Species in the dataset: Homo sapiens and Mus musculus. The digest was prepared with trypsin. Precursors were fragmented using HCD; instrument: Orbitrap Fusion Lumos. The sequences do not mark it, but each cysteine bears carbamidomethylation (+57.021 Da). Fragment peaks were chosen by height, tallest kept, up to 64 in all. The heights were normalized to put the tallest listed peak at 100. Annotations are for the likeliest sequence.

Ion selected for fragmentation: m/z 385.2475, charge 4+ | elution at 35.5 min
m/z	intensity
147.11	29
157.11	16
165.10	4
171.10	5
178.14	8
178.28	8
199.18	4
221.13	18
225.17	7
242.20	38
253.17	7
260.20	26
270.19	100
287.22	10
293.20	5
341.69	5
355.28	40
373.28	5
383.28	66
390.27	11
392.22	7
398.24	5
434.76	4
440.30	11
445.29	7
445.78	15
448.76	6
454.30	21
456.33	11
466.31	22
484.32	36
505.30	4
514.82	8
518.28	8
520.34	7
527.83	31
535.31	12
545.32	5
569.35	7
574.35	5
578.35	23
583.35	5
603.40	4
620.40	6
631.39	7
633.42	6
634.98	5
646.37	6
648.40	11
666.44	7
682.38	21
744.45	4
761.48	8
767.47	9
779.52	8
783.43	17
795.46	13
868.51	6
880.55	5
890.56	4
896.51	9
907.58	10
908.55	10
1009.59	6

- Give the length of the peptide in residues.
  12 amino acid residues.

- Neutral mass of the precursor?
  Neutral mass = 4 × (m/z − 1.00728) = 1536.961 Da.

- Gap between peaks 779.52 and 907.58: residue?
  The separation is 128.06, consistent with glutamine (Q) at residue mass 128.06.

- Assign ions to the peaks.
  147.11 → y1
260.20 → y2
373.28 → y3
666.44 → y5
779.52 → y6
390.27 → y6^2
907.58 → y7
454.30 → y7^2
527.83 → y8^2
578.35 → y9^2
270.19 → b2
383.28 → b3
484.32 → b4
631.39 → b5
514.82 → b8^2
583.35 → b9^2
890.56 → y7-NH3
445.78 → y7-NH3^2
569.35 → y9-H2O^2
253.17 → b2-NH3
466.31 → b4-H2O
574.35 → b9-H2O^2
242.20 → a2
355.28 → a3
456.33 → a4
603.40 → a5
520.34 → internal LRHI
535.31 → internal QLRH
545.32 → internal FQLR

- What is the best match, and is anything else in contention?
  #1 RLITFQLRHILK (secure)

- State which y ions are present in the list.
  y1, y2, y3, y5, y6, y7, y8 and y9.

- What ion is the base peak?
  The m/z 270.19 peak is b2, meaning the first 2 residues (RL), charge 1+.

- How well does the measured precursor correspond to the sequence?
  The m/z calculates to 385.2477, so the error is -0.5 ppm.

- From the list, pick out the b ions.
  b2, b3, b4, b5, b8 and b9.